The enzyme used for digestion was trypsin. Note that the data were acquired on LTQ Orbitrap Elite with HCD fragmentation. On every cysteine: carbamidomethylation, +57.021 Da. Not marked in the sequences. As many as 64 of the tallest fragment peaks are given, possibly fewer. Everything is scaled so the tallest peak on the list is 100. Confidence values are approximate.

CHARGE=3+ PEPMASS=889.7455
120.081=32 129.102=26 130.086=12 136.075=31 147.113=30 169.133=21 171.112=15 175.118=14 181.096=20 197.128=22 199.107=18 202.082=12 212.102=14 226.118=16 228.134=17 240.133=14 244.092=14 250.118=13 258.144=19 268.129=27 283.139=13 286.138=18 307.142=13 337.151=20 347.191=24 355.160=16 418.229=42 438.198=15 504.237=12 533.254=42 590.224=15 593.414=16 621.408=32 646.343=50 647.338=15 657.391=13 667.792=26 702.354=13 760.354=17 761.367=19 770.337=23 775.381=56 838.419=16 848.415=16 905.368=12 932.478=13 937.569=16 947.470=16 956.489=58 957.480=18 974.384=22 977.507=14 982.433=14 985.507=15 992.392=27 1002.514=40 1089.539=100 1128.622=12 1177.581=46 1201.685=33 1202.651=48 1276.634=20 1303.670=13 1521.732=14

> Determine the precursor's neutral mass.
2666.215 Da. Working: subtract the proton mass 1.00728 from the m/z, then multiply by 3.

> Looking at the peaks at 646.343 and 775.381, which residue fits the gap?
Observed difference: 129.038. Matching residue: glutamate (E). Residue mass: 129.043.

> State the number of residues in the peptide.
Its length is 25 residues.

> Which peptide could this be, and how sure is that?
MTNNEDSLSPTSSTLSNLELDAAEK, probability 99%

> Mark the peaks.
| m/z | ion |
|---|---|
| 129.102 | y1-H2O |
| 130.086 | y1-NH3 |
| 147.113 | y1 |
| 258.144 | y2-H2O |
| 268.129 | SPT-H2O internal |
| 286.138 | SPT internal |
| 347.191 | y3 |
| 418.229 | y4 |
| 533.254 | y5 |
| 590.224 | b5 |
| 646.343 | y6 |
| 775.381 | y7 |
| 838.419 | y16++ |
| 905.368 | b8 |
| 974.384 | b9-H2O |
| 992.392 | b9 |
| 1002.514 | y9 |
| 1089.539 | y10 |
| 1303.670 | y12 |

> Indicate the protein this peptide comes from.
Myocardin-related transcription factor B (MRTFB, Q9ULH7), residues 535 to 559.

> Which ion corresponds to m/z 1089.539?
The ion y10 accounts for m/z 1089.539: the last 10 residues (SNLELDAAEK), charge 1+.